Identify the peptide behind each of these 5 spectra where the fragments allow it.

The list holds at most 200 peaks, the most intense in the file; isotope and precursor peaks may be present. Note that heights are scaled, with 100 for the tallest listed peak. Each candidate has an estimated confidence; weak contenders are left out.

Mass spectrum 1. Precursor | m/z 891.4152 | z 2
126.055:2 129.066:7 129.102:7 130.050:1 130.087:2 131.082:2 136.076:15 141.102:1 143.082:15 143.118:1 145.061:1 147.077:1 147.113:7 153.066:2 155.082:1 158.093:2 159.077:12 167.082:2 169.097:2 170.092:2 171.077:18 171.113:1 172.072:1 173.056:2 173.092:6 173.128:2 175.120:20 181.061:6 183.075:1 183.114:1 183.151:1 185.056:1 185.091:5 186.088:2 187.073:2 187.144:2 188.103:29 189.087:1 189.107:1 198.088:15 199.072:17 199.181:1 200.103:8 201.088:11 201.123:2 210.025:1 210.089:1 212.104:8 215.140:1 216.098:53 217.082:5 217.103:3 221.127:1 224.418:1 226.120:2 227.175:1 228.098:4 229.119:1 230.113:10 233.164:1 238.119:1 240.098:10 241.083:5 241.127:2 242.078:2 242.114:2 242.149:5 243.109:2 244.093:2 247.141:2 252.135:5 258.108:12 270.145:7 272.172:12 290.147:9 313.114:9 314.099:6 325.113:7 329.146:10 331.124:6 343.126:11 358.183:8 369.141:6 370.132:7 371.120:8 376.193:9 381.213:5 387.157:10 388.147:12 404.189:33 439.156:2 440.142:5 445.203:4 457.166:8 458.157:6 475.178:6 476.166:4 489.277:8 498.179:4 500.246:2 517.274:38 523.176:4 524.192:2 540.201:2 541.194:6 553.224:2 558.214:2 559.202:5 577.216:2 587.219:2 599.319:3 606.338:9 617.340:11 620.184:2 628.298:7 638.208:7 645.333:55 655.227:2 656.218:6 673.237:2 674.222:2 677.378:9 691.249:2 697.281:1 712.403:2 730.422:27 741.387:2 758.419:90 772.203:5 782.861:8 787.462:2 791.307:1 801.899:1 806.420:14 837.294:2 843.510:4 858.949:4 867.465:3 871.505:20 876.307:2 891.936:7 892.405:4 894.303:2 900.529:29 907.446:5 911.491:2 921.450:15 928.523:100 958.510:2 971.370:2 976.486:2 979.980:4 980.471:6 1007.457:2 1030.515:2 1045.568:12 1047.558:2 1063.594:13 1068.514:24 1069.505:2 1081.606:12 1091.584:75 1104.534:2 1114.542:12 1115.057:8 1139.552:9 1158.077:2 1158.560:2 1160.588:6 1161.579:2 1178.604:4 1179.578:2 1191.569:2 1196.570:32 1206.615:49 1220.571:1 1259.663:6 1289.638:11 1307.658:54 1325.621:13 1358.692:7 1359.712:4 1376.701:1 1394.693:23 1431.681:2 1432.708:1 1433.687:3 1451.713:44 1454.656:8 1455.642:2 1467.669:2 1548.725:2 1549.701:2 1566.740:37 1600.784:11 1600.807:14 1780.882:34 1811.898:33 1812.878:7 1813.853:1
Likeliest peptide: NTDGSTDYGILQINS[Formyl]R
Confidence in the match: fairly confident
Next best: none close
Modifications: formylation on S15 | Chemical formula: C73H116N22O30 | Observed mass: 1780.816 Da
Assignments: 175.120 is y1; 290.147 is y2; 404.189 is y3; 517.274 is y4; 645.333 is y5; 758.419 is y6; 871.505 is y7; 928.523 is y8; 1091.584 is y9; 1206.615 is y10; 1307.658 is y11; 1394.693 is y12; 1451.713 is y13; 1566.740 is y14; 216.098 is b2; 331.124 is b3; 388.147 is b4; 475.178 is b5; 691.249 is b7; 158.093 is y1-17; 500.246 is y4-17; 741.387 is y6-17; 911.491 is y8-17; 1289.638 is y11-18; 1548.725 is y14-18; 1549.701 is y14-17; 198.088 is b2-18; 199.072 is b2-17; 313.114 is b3-18; 314.099 is b3-17; 370.132 is b4-18; 371.120 is b4-17; 457.166 is b5-18; 458.157 is b5-17; 558.214 is b6-18; 559.202 is b6-17; 673.237 is b7-18; 674.222 is b7-17; 837.294 is b8-17; 894.303 is b9-17; 188.103 is a2; 143.118 is GI-28 internal; 145.061 is GS internal; 171.077 is ST-18 internal; 171.113 is GI internal; 173.056 is DG internal; 189.087 is ST internal; 199.181 is IL-28 internal; 217.082 is TD internal; 227.175 is IL internal; 242.149 is LQ internal; 136.076 is Y immonium; 189.107 is a2 13C; 217.103 is b2 13C

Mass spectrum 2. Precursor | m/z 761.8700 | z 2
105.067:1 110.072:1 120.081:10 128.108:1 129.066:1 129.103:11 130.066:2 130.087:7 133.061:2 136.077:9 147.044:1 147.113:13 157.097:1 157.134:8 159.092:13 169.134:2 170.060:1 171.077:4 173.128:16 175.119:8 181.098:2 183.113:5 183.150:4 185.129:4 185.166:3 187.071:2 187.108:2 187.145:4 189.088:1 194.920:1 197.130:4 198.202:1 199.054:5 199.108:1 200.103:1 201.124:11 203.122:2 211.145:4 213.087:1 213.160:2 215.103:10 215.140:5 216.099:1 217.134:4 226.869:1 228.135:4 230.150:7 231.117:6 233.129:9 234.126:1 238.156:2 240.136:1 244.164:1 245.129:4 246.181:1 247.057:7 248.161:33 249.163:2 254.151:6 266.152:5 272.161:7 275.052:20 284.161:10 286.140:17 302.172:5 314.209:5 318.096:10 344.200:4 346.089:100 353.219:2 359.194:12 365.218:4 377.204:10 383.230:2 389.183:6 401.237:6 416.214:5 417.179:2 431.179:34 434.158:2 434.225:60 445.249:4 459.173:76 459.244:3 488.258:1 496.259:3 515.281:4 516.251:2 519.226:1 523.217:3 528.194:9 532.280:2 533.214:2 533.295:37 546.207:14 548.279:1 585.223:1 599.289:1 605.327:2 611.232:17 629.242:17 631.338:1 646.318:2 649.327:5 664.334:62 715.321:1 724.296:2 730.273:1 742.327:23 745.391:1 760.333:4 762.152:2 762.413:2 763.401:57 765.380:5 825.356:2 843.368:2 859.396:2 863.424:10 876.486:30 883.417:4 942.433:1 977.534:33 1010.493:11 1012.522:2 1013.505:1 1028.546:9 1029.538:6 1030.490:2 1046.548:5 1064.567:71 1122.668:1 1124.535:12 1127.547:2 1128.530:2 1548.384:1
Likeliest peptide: C[Pyro-carbamidomethyl]MALSTLVMVGETK
Confidence in the match: leaning
Next best: none close
Observed mass: 1521.725 Da
Assignments: 147.113 is y1; 248.161 is y2; 377.204 is y3; 434.225 is y4; 533.295 is y5; 664.334 is y6; 876.486 is y8; 977.534 is y9; 1064.567 is y10; 275.052 is b2; 346.089 is b3; 459.173 is b4; 546.207 is b5; 129.103 is y1-18; 130.087 is y1-17; 230.150 is y2-18; 359.194 is y3-18; 416.214 is y4-18; 515.281 is y5-18; 646.318 is y6-18; 745.391 is y7-18; 1046.548 is y10-18; 528.194 is b5-18; 629.242 is b6-18; 742.327 is b7-18; 1128.530 is b11-18; 247.057 is a2; 318.096 is a3; 431.179 is a4; 157.097 is VG internal; 157.134 is AL-28 internal; 171.077 is ST-18 internal; 173.128 is LS-28 internal; 183.113 is LS-18 internal; 185.129 is AL internal; 185.166 is LV-28 internal; 187.071 is GE internal; 187.145 is TL-28 internal; 189.088 is ST internal; 197.130 is TL-18 internal; 201.124 is LS internal; 203.122 is VM-28 internal; 213.160 is LV internal; 215.140 is TL internal; 231.117 is VM internal; 254.151 is ALS-18 internal; 272.161 is ALS internal; 284.161 is LST-18 internal; 286.140 is VGE internal; 302.172 is LST internal; 314.209 is TLV internal; 344.200 is LVM internal; 401.237 is STLV internal; 417.179 is MVGE internal; 445.249 is TLVM internal; 249.163 is y2 13C

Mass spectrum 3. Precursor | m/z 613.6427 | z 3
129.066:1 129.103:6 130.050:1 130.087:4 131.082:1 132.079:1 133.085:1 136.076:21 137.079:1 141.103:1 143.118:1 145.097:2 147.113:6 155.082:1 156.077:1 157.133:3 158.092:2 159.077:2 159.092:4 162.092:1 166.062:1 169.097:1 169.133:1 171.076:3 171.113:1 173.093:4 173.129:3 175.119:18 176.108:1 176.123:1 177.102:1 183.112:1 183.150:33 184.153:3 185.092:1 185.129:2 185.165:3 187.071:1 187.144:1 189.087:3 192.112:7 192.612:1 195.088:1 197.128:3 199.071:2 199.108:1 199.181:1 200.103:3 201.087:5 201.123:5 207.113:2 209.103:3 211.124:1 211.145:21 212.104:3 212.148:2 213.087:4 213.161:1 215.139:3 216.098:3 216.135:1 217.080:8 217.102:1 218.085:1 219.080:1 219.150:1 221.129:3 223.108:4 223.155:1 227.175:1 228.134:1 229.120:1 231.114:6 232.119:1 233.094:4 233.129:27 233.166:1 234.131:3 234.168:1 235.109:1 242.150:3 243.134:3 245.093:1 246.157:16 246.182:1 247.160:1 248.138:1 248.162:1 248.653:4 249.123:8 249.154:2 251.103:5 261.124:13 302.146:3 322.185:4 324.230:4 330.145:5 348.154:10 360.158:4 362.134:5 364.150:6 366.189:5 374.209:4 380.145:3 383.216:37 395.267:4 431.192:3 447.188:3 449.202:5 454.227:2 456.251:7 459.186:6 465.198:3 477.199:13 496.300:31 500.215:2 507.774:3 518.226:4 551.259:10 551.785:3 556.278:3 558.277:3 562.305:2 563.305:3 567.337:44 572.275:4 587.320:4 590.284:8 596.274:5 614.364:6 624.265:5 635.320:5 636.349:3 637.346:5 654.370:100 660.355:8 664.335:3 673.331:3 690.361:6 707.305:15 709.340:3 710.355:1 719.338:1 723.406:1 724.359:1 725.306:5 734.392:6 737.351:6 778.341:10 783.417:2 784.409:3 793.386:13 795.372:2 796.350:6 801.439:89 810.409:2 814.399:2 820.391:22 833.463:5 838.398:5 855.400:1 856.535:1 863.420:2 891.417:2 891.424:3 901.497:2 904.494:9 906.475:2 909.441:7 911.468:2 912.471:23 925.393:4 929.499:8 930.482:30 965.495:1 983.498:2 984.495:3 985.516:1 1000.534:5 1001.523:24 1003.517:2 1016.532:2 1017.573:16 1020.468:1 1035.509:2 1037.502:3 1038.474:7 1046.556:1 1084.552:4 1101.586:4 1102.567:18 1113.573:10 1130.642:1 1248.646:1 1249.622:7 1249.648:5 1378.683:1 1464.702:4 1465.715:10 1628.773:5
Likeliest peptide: LPYSEFTAQ[Deamidated]FSALHAR
Confidence in the match: confident
Next best: none close
Modifications: deamidation on Q9 | Chemical formula: C85H123N21O25 | Observed mass: 1837.906 Da
Assignments: 175.119 is y1; 246.157 is y2; 383.216 is y3; 192.112 is y3(2+); 496.300 is y4; 248.653 is y4(2+); 567.337 is y5; 654.370 is y6; 801.439 is y7; 930.482 is y8; 1001.523 is y9; 1102.567 is y10; 551.785 is y10(2+); 1378.683 is y12; 1465.715 is y13; 1628.773 is y14; 863.420 is y15(2+); 211.145 is b2; 374.209 is b3; 590.284 is b5; 737.351 is b6; 838.398 is b7; 909.441 is b8; 1038.474 is b9; 158.092 is y1-17; 366.189 is y3-17; 637.346 is y6-17; 784.409 is y7-17; 912.471 is y8-18; 984.495 is y9-17; 1084.552 is y10-18; 724.359 is y13-18(2+); 572.275 is b5-18; 719.338 is b6-18; 820.391 is b7-18; 891.424 is b8-18; 1020.468 is b9-18; 183.150 is a2; 810.409 is a7; 131.082 is SA-28 internal; 145.097 is TA-28 internal; 155.082 is TA-18 internal; 157.133 is AL-28 internal; 159.077 is SA internal; 173.093 is TA internal; 185.129 is AL internal; 189.087 is SE-28 internal; 199.071 is SE-18 internal; 201.087 is AQ[Deamidated] internal; 207.113 is FS-28 internal; 209.103 is HA internal; 217.080 is SE internal; 221.129 is FT-28 internal; 223.108 is YS-28 internal; 231.114 is FT-18 internal; 233.094 is YS-18 internal; 233.129 is PY-28 internal; 235.109 is FS internal; 249.123 is FT internal; 251.103 is YS internal; 261.124 is PY internal; 330.145 is PYS-18 internal; 348.154 is PYS internal; 362.134 is YSE-18 internal; 364.150 is SEF internal; 380.145 is YSE internal; 449.202 is EFTA internal; 465.198 is SEFT internal; 477.199 is PYSE internal; 624.265 is PYSEF internal; 136.076 is Y immonium; 137.079 is Y immonium 13C; 176.123 is y1 13C; 184.153 is a2 13C; 192.612 is y3(2+) 13C; 212.148 is b2 13C; 218.085 is SE internal 13C; 232.119 is FT-18 internal 13C; 234.131 is PY-28 internal 13C; 247.160 is y2 13C; 249.154 is y4(2+) 13C

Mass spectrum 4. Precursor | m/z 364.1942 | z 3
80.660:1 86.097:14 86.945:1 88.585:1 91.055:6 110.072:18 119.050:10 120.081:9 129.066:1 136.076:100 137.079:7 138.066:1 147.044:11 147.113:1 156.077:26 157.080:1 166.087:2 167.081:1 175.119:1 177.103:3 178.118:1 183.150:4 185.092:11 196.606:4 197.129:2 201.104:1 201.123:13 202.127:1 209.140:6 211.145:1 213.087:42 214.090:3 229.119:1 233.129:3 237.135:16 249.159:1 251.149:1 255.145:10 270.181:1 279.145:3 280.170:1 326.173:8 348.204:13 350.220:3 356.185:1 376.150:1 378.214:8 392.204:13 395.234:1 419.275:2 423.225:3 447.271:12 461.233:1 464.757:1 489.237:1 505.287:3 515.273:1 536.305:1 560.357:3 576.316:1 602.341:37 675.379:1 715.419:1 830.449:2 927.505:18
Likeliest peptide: unidentified
Observed mass: 1089.561 Da

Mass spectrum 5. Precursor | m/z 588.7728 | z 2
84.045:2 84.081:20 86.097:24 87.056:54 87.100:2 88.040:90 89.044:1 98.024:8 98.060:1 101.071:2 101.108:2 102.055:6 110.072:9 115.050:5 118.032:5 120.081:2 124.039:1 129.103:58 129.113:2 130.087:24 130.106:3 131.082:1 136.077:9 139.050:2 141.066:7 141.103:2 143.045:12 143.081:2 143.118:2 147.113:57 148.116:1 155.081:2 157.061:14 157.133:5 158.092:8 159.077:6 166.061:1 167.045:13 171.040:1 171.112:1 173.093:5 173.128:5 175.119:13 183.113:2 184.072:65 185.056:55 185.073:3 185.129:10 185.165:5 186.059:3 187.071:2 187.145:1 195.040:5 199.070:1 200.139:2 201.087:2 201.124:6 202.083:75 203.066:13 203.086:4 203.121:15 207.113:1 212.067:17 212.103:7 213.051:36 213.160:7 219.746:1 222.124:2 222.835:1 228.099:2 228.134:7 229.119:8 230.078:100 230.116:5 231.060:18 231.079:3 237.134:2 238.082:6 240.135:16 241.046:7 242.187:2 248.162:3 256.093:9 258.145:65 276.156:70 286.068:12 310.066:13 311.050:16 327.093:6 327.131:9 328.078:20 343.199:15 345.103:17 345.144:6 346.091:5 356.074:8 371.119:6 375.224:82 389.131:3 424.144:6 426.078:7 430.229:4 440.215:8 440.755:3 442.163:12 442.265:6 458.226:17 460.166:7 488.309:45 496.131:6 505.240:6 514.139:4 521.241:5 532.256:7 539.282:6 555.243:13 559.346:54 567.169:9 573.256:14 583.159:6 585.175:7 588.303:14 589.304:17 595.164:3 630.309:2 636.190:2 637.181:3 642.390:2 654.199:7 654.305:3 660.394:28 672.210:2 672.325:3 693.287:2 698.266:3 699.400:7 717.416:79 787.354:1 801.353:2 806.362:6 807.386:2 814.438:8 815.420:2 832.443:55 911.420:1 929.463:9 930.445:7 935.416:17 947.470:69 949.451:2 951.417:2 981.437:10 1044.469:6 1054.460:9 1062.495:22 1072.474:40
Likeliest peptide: NDDDGTALVEK
Confidence in the match: confident
Next best: none close
Modifications: none | Chemical formula: C47H77N13O22 | Observed mass: 1175.531 Da
Assignments: 147.113 is y1; 276.156 is y2; 375.224 is y3; 488.309 is y4; 559.346 is y5; 660.394 is y6; 717.416 is y7; 832.443 is y8; 947.470 is y9; 1062.495 is y10; 230.078 is b2; 345.103 is b3; 129.103 is y1-18; 130.087 is y1-17; 258.145 is y2-18; 642.390 is y6-18; 699.400 is y7-18; 814.438 is y8-18; 815.420 is y8-17; 929.463 is y9-18; 930.445 is y9-17; 212.067 is b2-18; 213.051 is b2-17; 327.093 is b3-18; 328.078 is b3-17; 672.210 is b7-17; 87.056 is a1; 202.083 is a2; 131.082 is GT-28 internal; 141.066 is GT-18 internal; 155.081 is TA-18 internal; 157.133 is AL-28 internal; 159.077 is GT internal; 173.093 is TA internal; 185.129 is AL internal; 185.165 is LV-28 internal; 201.124 is VE-28 internal; 203.066 is DD-28 internal; 212.103 is GTA-18 internal; 213.160 is LV internal; 229.119 is VE internal; 230.116 is GTA internal; 231.060 is DD internal; 343.199 is GTAL internal; 345.144 is DGTA internal; 346.091 is DDD internal; 389.131 is DDGT internal; 84.045 is E-18 immonium; 84.081 is K-17 immonium; 86.097 is L/I immonium; 88.040 is D immonium; 101.108 is K immonium; 102.055 is E immonium; 87.100 is L/I immonium 13C; 89.044 is D immonium 13C; 130.106 is y1-18 13C; 148.116 is y1 13C; 203.086 is a2 13C; 231.079 is b2 13C

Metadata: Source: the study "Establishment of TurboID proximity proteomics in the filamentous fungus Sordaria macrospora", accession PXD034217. Sample: Sordaria macrospora. Digested with trypsin. The experiment used Q Exactive HF as its mass spectrometer. Fragments with a clear isotope pattern were recalculated as singly charged ions.